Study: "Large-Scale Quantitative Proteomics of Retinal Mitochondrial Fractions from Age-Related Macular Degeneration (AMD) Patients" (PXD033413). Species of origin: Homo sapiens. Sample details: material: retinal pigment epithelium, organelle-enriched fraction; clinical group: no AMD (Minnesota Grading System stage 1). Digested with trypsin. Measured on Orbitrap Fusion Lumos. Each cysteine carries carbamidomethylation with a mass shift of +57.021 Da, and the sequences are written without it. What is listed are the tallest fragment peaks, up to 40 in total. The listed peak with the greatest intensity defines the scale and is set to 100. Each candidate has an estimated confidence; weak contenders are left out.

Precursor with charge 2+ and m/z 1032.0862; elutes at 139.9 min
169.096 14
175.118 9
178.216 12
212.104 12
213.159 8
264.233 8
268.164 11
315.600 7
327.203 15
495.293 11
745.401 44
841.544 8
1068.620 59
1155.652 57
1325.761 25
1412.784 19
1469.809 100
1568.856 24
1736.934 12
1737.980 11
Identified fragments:
mz,ion
175.118,y1 +R
745.401,y7
1068.620,y10 +PLL
1155.652,y11 +S
1325.761,y13 +GL
1412.784,y14 +S
1469.809,y15 +G
213.159,b2 +VI
327.203,b3 +N
495.293,b5 +PA
169.096,internal PA
212.104,internal NP
268.164,internal PAV
Candidate sequences:
- VINPAVGSGLSPLLPLAMSAR (99%)
PTMs: none
Mass error: -1.5 ppm
Explained intensity: 82%
Backbone bonds with an ion: 10 of 20
Species: Homo sapiens
Precursor neutral mass: 2062.158 Da
Order not shown by the fragments: V1-I2, P4-A5, G9-L10, P12-L14, P15-A20